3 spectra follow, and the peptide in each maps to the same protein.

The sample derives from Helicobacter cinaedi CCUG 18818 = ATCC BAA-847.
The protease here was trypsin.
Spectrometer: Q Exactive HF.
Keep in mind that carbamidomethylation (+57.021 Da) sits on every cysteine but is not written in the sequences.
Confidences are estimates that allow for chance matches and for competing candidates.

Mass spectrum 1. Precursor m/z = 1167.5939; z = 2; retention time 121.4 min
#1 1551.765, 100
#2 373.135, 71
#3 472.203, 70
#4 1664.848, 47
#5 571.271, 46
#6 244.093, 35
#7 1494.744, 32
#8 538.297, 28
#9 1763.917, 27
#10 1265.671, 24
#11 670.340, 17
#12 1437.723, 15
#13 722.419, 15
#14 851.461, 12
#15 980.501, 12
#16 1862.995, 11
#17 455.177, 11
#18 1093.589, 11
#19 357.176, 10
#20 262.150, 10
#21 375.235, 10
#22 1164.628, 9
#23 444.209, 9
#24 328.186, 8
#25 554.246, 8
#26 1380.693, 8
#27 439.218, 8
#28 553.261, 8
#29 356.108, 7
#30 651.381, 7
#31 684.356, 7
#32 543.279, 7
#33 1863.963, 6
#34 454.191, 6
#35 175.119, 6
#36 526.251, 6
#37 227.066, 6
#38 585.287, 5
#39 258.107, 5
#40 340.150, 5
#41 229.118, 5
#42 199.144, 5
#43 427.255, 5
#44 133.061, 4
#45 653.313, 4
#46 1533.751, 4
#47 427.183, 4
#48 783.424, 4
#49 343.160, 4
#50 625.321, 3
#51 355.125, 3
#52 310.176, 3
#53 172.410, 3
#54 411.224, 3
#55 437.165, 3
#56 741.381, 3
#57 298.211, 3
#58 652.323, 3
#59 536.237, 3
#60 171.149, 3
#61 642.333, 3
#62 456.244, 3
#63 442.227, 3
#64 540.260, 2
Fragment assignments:
175.12 → y1
262.15 → y2
375.24 → y3
538.30 → y4
651.38 → y5
722.42 → y6
851.46 → y7
980.50 → y8
1093.59 → y9
1164.63 → y10
1265.67 → y11
1380.69 → y12
1437.72 → y13
1494.74 → y14
1551.77 → y15
1664.85 → y16
1763.92 → y17
1863.00 → y18
244.09 → b2
373.14 → b3
472.20 → b4
571.27 → b5
670.34 → b6
783.42 → b7
1533.75 → y15-H2O
227.07 → b2-NH3
355.13 → b3-H2O
356.11 → b3-NH3
454.19 → b4-H2O
455.18 → b4-NH3
553.26 → b5-H2O
554.25 → b5-NH3
652.32 → b6-H2O
653.31 → b6-NH3
444.21 → a4
543.28 → a5
171.15 → int VV-CO
199.14 → int VV
229.12 → int EV
258.11 → int QE
298.21 → int VVV
310.18 → int EVV-H2O
328.19 → int EVV
357.18 → int QEV
427.26 → int EVVV
456.24 → int QEVV
Assignment: DQEVVVLGGGDTALEEAIYLSR - secure

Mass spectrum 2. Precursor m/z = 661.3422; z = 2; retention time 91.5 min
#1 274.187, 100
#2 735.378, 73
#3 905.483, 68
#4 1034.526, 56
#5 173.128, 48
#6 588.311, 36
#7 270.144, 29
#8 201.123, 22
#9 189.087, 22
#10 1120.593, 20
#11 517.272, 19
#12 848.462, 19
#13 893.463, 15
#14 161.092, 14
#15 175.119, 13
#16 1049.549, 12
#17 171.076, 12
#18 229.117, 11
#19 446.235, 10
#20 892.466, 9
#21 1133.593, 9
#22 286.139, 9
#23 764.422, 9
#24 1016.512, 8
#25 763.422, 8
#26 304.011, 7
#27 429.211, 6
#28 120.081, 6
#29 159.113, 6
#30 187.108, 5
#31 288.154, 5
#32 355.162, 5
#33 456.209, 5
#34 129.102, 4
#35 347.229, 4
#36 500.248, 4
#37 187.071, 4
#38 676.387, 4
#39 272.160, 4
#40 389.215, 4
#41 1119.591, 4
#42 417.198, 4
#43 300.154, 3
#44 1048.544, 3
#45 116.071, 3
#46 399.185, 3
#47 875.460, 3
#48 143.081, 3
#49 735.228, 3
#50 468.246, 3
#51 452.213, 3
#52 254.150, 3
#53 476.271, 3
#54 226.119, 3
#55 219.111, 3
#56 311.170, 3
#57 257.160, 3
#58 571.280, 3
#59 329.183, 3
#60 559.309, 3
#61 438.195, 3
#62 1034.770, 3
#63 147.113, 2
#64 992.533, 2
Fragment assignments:
175.12 → y1
274.19 → y2
389.22 → y3
446.24 → y4
517.27 → y5
588.31 → y6
735.38 → y7
848.46 → y8
905.48 → y9
1034.53 → y10
1133.59 → y11
189.09 → b2
288.15 → b3
417.20 → b4
257.16 → y2-NH3
429.21 → y4-NH3
500.25 → y5-NH3
571.28 → y6-NH3
1016.51 → y10-H2O
171.08 → b2-H2O
270.14 → b3-H2O
399.19 → b4-H2O
456.21 → b5-H2O
161.09 → a2
143.08 → int AA
159.11 → int SV-CO
187.07 → int EG
187.11 → int SV
201.12 → int VE-CO
219.11 → int FA
229.12 → int VE
286.14 → int VEG
300.15 → int EGL
120.08 → imm. F
Assignment: TSVEGLFAAGDVR - secure

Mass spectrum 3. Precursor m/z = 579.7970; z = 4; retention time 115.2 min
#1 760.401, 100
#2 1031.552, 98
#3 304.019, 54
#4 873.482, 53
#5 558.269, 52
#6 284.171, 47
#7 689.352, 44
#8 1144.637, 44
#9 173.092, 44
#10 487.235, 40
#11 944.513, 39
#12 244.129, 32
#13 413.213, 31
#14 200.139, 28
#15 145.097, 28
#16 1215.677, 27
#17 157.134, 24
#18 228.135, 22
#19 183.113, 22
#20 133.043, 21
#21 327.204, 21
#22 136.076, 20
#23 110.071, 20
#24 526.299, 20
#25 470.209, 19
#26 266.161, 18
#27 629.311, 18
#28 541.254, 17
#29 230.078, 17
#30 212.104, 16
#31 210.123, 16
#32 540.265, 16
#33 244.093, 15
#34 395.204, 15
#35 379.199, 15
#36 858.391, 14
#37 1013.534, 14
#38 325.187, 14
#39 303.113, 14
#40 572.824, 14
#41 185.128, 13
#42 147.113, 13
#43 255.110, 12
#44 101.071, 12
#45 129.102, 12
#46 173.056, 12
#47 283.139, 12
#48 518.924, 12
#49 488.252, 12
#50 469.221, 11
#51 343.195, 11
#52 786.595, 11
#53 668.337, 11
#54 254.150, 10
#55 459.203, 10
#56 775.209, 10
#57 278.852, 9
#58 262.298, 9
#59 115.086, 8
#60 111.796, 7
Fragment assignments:
147.11 → y1
284.17 → y2
413.21 → y3
526.30 → y4
689.35 → y5
760.40 → y6
873.48 → y7
944.51 → y8
1031.55 → y9
1144.64 → y10
572.82 → y10²⁺
1215.68 → y11
228.14 → b2
327.20 → b3
487.24 → b4
558.27 → b5
629.31 → b6
858.39 → b9
129.10 → y1-H2O
266.16 → y2-H2O
395.20 → y3-H2O
1013.53 → y9-H2O
210.12 → b2-H2O
469.22 → b4-H2O
470.21 → b4-NH3
540.27 → b5-H2O
101.07 → a1
200.14 → a2
145.10 → int AT-CO
157.13 → int AL-CO
173.06 → int GD
173.09 → int AT
185.13 → int AL
230.08 → int GDG
244.09 → int AGD
244.13 → int ATA
303.11 → int CAA
343.20 → int AALS
110.07 → imm. H
133.04 → imm. C(cam)
136.08 → imm. Y
Assignment: QVVCAAGDGATAALSAIAYLEHK - secure

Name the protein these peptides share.
Thioredoxin reductase (trxB_1, A0AAI8MK11).

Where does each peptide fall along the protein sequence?
DQEVVVLGGGDTALEEAIYLSR (143-164), TSVEGLFAAGDVR (271-283), QVVCAAGDGATAALSAIAYLEHK (289-311).

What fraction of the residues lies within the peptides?
The coverage comes to 58 of 311 residues, or 19%.